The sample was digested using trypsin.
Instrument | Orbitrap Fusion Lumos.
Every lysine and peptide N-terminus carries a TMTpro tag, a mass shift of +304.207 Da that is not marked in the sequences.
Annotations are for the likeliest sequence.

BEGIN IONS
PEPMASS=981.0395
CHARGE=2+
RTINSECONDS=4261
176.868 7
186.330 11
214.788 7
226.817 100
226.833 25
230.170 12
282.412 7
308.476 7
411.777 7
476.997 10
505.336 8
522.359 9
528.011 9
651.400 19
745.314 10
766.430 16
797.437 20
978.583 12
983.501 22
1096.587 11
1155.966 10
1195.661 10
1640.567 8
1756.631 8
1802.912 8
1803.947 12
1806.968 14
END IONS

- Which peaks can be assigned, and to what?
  [(522.359, "y2"), (651.400, "y3"), (766.430, "y4"), (978.583, "y6"), (505.336, "b2"), (797.437, "b4"), (983.501, "b6"), (1096.587, "b7"), (1195.661, "b8")]

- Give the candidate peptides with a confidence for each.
  - SLYEADLVDEAK [99%]

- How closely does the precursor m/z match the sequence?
  A theoretical m/z of 981.0398 puts the error at -0.3 ppm.

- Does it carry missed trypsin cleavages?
  No missed sites.

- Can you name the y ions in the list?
  y2, y3, y4 and y6.

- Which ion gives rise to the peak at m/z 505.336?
  For m/z 505.336, the assignment is b2: the first 2 residues (SL), charge 1+.